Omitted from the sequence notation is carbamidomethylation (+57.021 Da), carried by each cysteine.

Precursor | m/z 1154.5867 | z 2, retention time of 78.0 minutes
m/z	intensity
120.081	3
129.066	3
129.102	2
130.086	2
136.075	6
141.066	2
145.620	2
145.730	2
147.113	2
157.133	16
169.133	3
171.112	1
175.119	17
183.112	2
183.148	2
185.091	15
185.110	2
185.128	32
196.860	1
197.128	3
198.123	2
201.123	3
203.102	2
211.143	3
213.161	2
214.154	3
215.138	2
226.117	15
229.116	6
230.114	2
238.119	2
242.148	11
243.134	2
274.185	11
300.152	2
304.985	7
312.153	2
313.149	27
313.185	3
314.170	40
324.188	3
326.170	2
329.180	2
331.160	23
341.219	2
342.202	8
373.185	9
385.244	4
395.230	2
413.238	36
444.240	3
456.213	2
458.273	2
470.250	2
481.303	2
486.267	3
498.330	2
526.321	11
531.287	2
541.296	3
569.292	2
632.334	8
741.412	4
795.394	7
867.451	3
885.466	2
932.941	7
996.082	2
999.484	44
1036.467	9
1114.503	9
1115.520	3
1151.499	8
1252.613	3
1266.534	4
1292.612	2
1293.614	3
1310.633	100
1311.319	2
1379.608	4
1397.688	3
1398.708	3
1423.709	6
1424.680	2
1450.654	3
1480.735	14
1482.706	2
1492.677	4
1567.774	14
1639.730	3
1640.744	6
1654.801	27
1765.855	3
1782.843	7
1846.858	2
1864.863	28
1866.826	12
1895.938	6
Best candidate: AIEVLQSSGLPVDGFYTQEVR - 0.99
PTMs: none | Elemental formula: C103H162N26O34 | Precursor mass error: -6.9 ppm | Share of listed intensity explained: 66% | Backbone bonds with an ion: 16 of 20 | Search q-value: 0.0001 | Protein match: Cancer-related nucleoside-triphosphatase homolog (Ntpcr, Q9CQA9) | Precursor neutral mass: 2307.159 Da
Ions assigned:
ion	m/z
F immonium	120.081
Y immonium	136.075
a2	157.133
PV-28 internal	169.133
GL internal	171.112
y1	175.119
LP-28 internal	183.148
b2	185.128
PV internal	197.128
EV-28 internal	201.123
LP internal	211.143
VL internal	213.161
LQ-28 internal	214.154
IE-28 internal	215.138
EV internal	229.116
TQ internal	230.114
LQ internal	242.148
IE internal	243.134
y2	274.185
PVD internal	312.153
b3	314.170
IEV-18 internal	324.188
LQS internal	329.180
VLQ internal	341.219
IEV internal	342.202
a4	385.244
b4-18	395.230
b4	413.238
a5	498.330
b5	526.321
y4	531.287
y5	632.334
b7	741.412
y6	795.394
b9-18	867.451
b9	885.466
y8	999.484
y9	1114.503
y11-18	1292.612
y11-17	1293.614
y11	1310.633
y12	1423.709
y13	1480.735
y14	1567.774
y15	1654.801
y16	1782.843
y17	1895.938

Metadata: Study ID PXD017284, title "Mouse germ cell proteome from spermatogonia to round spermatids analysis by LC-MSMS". Species of origin: Mus musculus. Digestion enzyme: trypsin. Note that the data were acquired on Q Exactive HF with HCD fragmentation.